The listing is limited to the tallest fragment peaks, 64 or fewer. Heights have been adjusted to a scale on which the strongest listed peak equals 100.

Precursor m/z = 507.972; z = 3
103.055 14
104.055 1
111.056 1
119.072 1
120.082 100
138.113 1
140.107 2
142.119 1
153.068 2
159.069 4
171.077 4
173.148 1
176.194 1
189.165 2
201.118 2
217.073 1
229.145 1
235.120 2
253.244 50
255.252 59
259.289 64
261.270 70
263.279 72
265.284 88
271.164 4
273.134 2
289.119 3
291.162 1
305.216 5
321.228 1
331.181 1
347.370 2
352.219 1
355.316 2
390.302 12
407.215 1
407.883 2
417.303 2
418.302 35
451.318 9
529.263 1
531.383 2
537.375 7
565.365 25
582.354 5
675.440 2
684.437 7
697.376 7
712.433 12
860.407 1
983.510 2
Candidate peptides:
1. [+304.2071]-LFFLDMK[+304.2071] (confidence 0.99)
Modifications: a TMTpro tag on the N-terminus and a TMTpro tag on K7
Calculated mass: 1520.8922 Da
Matched intensity: 32%
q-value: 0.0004
Observed mass: 1520.894 Da
Fragment assignments: 104.055 -> immonium M, 120.082 -> immonium F, 305.216 -> cleaved tag, 390.302 -> a1, 418.302 -> b1, 451.318 -> y1, 537.375 -> a2, 565.365 -> b2, 582.354 -> y2, 684.437 -> a3, 697.376 -> y3, 712.433 -> b3

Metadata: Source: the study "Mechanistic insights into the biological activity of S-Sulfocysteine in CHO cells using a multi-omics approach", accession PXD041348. The material is from Cricetulus griseus. Sample details: run type: fraction series; strain: CHO-K1 GS; material: cells; extract: tryptic peptides, high pH reversed-phase fraction; fraction: fraction 4. The peptides result from digestion with trypsin. These spectra were measured on timsTOF Pro.